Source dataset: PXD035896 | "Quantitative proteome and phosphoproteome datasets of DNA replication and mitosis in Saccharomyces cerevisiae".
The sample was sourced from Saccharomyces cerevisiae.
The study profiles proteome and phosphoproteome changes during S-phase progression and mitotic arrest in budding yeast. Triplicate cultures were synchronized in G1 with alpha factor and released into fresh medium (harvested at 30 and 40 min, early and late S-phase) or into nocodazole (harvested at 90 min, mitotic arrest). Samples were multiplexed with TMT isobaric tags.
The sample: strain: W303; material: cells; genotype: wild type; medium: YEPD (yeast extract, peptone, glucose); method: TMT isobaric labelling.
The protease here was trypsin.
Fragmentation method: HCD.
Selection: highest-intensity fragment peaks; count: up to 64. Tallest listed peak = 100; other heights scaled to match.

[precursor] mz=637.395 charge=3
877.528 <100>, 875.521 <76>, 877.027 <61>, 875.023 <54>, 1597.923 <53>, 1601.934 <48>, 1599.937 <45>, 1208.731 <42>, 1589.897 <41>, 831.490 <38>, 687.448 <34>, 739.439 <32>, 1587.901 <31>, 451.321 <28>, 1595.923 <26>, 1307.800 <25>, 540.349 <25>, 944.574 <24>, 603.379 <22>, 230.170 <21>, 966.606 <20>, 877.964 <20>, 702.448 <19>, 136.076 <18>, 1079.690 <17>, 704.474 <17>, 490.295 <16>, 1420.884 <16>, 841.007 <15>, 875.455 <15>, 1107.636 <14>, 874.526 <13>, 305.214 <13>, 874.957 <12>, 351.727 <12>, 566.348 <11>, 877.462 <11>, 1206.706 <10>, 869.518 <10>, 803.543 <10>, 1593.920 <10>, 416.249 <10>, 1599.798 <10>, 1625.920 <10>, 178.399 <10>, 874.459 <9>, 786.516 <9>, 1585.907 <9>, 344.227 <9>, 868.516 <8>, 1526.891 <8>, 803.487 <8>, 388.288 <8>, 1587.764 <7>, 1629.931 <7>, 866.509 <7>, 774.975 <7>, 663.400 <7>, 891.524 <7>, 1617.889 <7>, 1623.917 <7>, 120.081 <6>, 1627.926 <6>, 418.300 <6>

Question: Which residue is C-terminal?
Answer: Residue: lysine (K).

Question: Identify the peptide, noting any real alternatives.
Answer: [+304.2071]-GQLVELYVPRK[+304.2071] (confidence 99%)

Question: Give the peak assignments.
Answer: y7 (1208.731), b5 (831.490), y3-NH3 (687.448), y1 (451.321), y8 (1307.800), y6^2 (540.349), b6 (944.574), b3 (603.379), y5 (966.606), b4 (702.448), Imm-Y (136.076), y6 (1079.690), y3 (704.474), b2 (490.295), y9 (1420.884), b7 (1107.636), intact tag (305.214), b8 (1206.706), y4 (803.543), y4-NH3 (786.516), y3-NH3^2 (344.227), y10^2 (774.975)

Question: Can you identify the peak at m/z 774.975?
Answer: m/z 774.975 represents y10^2, namely the last 10 residues (QLVELYVPRK), charge 2+.

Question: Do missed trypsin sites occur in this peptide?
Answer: 1 found, after R10.

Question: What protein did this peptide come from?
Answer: Small ribosomal subunit protein eS21A (RPS21A, P0C0V8), residues 6 to 16 (not unique: other genes encoding it, 1).

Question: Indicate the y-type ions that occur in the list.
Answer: y1, y3, y4, y5, y6, y7, y8, y9 and y10.